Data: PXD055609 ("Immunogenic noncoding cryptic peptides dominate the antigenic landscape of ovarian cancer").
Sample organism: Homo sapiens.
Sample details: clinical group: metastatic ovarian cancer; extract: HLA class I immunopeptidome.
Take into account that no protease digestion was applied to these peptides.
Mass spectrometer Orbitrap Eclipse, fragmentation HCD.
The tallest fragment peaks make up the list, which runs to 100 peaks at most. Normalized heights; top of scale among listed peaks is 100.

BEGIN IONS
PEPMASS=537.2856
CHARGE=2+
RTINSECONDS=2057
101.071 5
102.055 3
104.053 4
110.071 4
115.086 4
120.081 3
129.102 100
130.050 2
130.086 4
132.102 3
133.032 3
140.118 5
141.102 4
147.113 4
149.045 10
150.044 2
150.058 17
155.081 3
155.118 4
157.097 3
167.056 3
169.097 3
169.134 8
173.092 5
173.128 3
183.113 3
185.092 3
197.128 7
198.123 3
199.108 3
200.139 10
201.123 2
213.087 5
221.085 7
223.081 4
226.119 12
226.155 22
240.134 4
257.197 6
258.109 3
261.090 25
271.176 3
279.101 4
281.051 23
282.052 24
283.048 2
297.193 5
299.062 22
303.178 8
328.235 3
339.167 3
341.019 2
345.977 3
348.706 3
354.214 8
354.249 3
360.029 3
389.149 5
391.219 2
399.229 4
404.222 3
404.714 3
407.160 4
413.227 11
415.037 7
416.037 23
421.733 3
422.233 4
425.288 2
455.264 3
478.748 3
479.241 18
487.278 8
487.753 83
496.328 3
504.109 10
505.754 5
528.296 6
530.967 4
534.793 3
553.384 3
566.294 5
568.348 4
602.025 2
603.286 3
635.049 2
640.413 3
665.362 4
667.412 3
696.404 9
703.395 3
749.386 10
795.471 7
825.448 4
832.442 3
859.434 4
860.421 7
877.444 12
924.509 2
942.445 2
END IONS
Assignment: VPQKTIQEM
Match confidence: confident, 99%
Modified residues: none
Chemical formula: C46H80N12O15S
Share of listed intensity explained: 35%
Cleavages seen: 6 of 8
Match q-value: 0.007
Organism: Homo sapiens
Residues the ladder does not order: K4-I6
Assignments: y1 = 150.058 | y2 = 279.101 | y3 = 407.160 | y6 = 749.386 | y7 = 877.444 | y8²⁺ = 487.753 | b2 = 197.128 | b6 = 667.412 | b7 = 795.471 | b8 = 924.509 | y2-H2O = 261.090 | y3-H2O = 389.149 | y5-H2O = 603.286 | y7-H2O = 859.434 | y7-NH3 = 860.421 | y8-H2O²⁺ = 478.748 | y8-NH3²⁺ = 479.241 | a2 = 169.134 | a3 = 297.193 | PQK internal = 354.214 | PQKT internal = 455.264 | PQKTI internal = 568.348 | PQKTIQ internal = 696.404 | imm. Q = 101.071 | imm. E = 102.055 | imm. M = 104.053